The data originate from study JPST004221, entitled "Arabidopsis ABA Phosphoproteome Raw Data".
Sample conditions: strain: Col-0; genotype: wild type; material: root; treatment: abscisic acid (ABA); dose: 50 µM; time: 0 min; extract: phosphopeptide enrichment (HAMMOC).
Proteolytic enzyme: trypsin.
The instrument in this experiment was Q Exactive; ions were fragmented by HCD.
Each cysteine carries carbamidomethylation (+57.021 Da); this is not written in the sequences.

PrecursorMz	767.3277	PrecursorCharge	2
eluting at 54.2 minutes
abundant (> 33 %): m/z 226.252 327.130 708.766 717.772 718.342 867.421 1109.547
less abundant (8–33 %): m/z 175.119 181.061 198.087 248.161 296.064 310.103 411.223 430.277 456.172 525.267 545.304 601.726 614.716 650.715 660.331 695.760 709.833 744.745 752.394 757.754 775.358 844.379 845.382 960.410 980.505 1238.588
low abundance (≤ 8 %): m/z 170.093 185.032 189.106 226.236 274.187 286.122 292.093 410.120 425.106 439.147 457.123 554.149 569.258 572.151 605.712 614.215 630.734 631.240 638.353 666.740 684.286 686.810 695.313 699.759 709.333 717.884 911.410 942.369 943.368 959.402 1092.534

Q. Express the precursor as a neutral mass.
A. The expression (m/z − 1.00728) × 2 evaluates to 1532.641 Da.

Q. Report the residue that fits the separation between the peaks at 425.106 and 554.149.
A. Between the peaks lies a gap of 129.043, matching glutamate (E), for which the residue mass is 129.043.

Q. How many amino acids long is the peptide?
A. Number of residues: 12.

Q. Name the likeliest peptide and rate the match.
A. S[Phospho]QEELDNINYTK
Match confidence: 0.99

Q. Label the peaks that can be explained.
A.
198.087 → b2-H3PO4
248.161 → y2
296.064 → b2
327.130 → b3-H3PO4
411.223 → y3
425.106 → b3
456.172 → b4-H3PO4
525.267 → y4
554.149 → b4
569.258 → b5-H3PO4
638.353 → y5
684.286 → b6-H3PO4
718.342 → p-H3PO4^2
752.394 → y6
867.421 → y7
911.410 → b8-H3PO4
980.505 → y8
1109.547 → y9
1238.588 → y10

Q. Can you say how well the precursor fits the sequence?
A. The mass error is +0.8 ppm, as the calculated m/z is 767.3271.

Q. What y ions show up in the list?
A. y2, y3, y4, y5, y6, y7, y8, y9 and y10.